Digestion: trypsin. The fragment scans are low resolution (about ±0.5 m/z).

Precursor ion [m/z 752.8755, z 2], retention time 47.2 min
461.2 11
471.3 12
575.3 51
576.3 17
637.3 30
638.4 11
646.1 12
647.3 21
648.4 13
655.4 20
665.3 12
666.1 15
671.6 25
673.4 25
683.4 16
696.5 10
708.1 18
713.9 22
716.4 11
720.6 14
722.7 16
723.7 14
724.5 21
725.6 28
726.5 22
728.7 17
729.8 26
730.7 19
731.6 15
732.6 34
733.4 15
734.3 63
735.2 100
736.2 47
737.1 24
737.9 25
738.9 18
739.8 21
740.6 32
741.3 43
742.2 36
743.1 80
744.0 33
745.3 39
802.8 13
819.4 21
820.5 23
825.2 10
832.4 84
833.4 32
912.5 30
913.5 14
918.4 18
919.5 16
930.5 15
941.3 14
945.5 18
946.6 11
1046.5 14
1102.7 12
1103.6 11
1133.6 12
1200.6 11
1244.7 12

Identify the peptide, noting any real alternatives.
1. EELSTLSGINAENK (99%)

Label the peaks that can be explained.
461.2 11 y4
471.3 12 n/a
575.3 51 y5
576.3 17 y5 M+1
637.3 30 n/a
638.4 11 n/a
646.1 12 n/a
647.3 21 n/a
648.4 13 n/a
655.4 20 b6-H2O
665.3 12 n/a
666.1 15 n/a
671.6 25 n/a
673.4 25 b6
683.4 16 n/a
696.5 10 n/a
708.1 18 n/a
713.9 22 n/a
716.4 11 n/a
720.6 14 n/a
722.7 16 n/a
723.7 14 n/a
724.5 21 n/a
725.6 28 n/a
726.5 22 n/a
728.7 17 n/a
729.8 26 n/a
730.7 19 n/a
731.6 15 n/a
732.6 34 n/a
733.4 15 n/a
734.3 63 n/a
735.2 100 n/a
736.2 47 n/a
737.1 24 n/a
737.9 25 n/a
738.9 18 n/a
739.8 21 n/a
740.6 32 n/a
741.3 43 n/a
742.2 36 n/a
743.1 80 n/a
744.0 33 n/a
745.3 39 y7
802.8 13 n/a
819.4 21 n/a
820.5 23 n/a
825.2 10 n/a
832.4 84 y8
833.4 32 y8 M+1
912.5 30 b9-H2O
913.5 14 b9-H2O M+1
918.4 18 n/a
919.5 16 n/a
930.5 15 b9
941.3 14 n/a
945.5 18 y9
946.6 11 y9 M+1
1046.5 14 y10
1102.7 12 n/a
1103.6 11 n/a
1133.6 12 y11
1200.6 11 n/a
1244.7 12 b12

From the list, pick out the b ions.
b6, b9 and b12.

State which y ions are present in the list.
y4, y5, y7, y8, y9, y10 and y11.

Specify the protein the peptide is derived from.
DUF1002 domain-containing protein (AX245_09200, A0A0E1EMR7, Streptococcus agalactiae), residues 176 to 189; the same sequence is also encoded elsewhere (other genes: 1).

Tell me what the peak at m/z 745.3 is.
The peak at m/z 745.3 comes from y7, that is, the last 7 residues (GINAENK), charge 1+.